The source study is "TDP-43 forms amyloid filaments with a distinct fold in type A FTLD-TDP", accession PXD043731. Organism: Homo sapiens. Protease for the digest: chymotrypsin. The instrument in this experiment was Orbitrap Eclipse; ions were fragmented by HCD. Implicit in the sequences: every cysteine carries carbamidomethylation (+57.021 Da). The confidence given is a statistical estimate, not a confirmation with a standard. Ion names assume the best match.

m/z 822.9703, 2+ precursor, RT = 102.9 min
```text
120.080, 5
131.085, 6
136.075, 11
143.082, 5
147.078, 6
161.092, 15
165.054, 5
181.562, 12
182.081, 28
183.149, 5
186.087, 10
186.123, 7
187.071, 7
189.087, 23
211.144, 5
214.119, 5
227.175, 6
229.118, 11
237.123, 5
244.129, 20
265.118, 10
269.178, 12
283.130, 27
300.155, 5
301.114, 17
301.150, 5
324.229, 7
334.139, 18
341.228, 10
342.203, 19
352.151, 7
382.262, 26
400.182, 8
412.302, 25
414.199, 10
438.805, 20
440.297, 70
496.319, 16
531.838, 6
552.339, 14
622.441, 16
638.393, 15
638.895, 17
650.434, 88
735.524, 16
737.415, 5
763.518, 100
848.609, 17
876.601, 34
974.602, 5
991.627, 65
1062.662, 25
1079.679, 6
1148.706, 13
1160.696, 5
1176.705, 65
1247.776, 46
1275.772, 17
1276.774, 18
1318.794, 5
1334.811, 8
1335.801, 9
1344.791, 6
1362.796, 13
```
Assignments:
ion	m/z
b(7)	763.52
b(6)	650.43
b(4)	440.30
b(9)	991.63
b(11)	1176.71
a(12)	1247.78
b(8)	876.60
y(1)	182.08
y(2)	283.13
b(7)++	382.26
b(10)	1062.66
a(4)	412.30
ST internal	189.09
b(8)++	438.81
LLD internal	342.20
b(12) 13C	1276.77
a(8)	848.61
b(12)	1275.77
b(12)++ 13C	638.90
DAN internal	301.11
a(6)	622.44
a(7)	735.52
b(9)++	496.32
ST-CO internal	161.09
b(12)++	638.39
PILLD internal	552.34
b(13)	1362.80
a(11)	1148.71
LD internal	229.12
imm(Y)	136.08
AN internal	186.09
b(3)	341.23
y(2)-H2O	265.12
LDAN internal	414.20
a(13)	1334.81
DANV internal	400.18
y(3)-H2O	352.15
DA internal	187.07
NV-CO internal	186.12
PIL internal	324.23
IL internal	227.18
b(13)-H2O	1344.79
b(10)++	531.84
NV internal	214.12
LDA internal	300.16
PI-CO internal	183.15
PI internal	211.14
NVS internal	301.15
b(9)-NH3	974.60
Best match: RAIVPILLDANVSTY (99%)
Chemical formula: C75H125N19O22
Precursor error: +0.8 ppm
Explained intensity: 89%
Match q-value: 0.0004
Organism: Homo sapiens